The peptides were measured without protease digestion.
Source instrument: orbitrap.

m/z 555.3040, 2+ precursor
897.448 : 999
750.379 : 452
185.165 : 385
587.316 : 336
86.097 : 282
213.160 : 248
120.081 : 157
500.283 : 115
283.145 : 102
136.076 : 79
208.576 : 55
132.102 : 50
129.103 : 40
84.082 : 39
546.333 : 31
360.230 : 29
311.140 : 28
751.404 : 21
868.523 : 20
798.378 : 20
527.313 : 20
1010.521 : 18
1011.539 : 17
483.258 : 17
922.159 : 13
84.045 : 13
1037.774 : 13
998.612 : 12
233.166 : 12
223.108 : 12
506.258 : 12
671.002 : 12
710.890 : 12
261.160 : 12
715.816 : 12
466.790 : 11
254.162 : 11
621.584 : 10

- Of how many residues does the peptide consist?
  Number of residues: 9.

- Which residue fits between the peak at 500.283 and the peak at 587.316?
  With a residue mass of 87.032, serine (S) matches the gap of 87.033.

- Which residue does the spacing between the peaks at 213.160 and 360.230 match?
  Delta = 147.070; match: phenylalanine (F) (residue mass 147.068).

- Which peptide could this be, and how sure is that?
  1) VLFYSPREV [0.99]

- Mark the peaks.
  84.05 immonium E-H2O | 86.10 immonium L/I | 120.08 immonium F | 136.08 immonium Y | 185.17 a2 | 213.16 b2 | 233.17 internal LF-CO | 254.16 internal PR | 261.16 internal LF | 283.15 internal FY-CO | 311.14 internal FY | 360.23 b3 | 483.26 y4-NH3 | 500.28 y4 | 587.32 y5 | 750.38 y6 | 897.45 y7

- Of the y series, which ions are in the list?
  y4, y5, y6 and y7.

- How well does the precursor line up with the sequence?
  Theory gives m/z 555.3031; the error is then +1.6 ppm.

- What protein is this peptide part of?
  Serum paraoxonase/lactonase 3 (PON3, Q15166), residues 204 to 212.

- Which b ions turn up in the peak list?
  b2 and b3.